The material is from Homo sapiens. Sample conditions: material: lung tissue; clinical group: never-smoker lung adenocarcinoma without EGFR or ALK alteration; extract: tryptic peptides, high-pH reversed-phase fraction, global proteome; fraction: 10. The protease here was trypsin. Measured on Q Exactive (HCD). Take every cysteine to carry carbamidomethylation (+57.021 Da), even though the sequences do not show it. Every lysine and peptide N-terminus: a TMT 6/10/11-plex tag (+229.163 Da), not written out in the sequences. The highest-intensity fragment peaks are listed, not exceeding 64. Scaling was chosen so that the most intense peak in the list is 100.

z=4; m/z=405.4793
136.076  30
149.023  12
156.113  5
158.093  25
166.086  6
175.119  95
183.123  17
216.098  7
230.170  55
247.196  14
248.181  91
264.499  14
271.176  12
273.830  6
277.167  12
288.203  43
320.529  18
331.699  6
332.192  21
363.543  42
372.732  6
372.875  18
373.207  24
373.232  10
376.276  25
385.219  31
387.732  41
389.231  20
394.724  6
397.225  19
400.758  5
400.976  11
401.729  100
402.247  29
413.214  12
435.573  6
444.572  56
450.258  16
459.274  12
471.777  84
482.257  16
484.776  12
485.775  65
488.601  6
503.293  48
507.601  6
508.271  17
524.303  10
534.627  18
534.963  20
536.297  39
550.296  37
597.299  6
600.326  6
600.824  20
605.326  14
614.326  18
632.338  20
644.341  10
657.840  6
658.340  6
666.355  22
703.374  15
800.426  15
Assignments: b4-NH3++ at 401.729 | y1 at 175.119 | b6-NH3++ at 485.775 | b9+++ at 444.572 | whole tag at 230.170 | y4 at 503.293 | y2 at 288.203 | b7-NH3++ at 550.296 | y3-NH3 at 385.219 | Imm-Y at 136.076 | y3 at 402.247 | y1-NH3 at 158.093 | b7+++ 13C at 373.207 | b9++ at 666.355 | b3++ at 332.192 | b8-NH3++ at 600.824 | y5 at 632.338 | b7+++ at 372.875 | y5-H2O at 614.326 | b5-NH3++ at 450.258 | y7 at 800.426 | y6 at 703.374 | y10-NH3++ at 605.326 | y2-NH3 at 271.176 | precursor-H2O++++ at 400.976 | internal NRRP at 524.303 | internal TN at 216.098 | b8-H2O++ at 600.326 | b9-NH3++ 13C at 658.340 | b4+++ at 273.830 | b9-NH3++ at 657.840
Interpretation: YNRRPAETNLR
Confidence: confident
Theoretical neutral mass: 1617.8902 Da
Error: -1.3 ppm
Share of listed intensity explained: 58%
Bond coverage: 8 of 10
Protein match: Glutamine synthetase (GLUL, P15104)
Stretches of unproven order: Y1-R3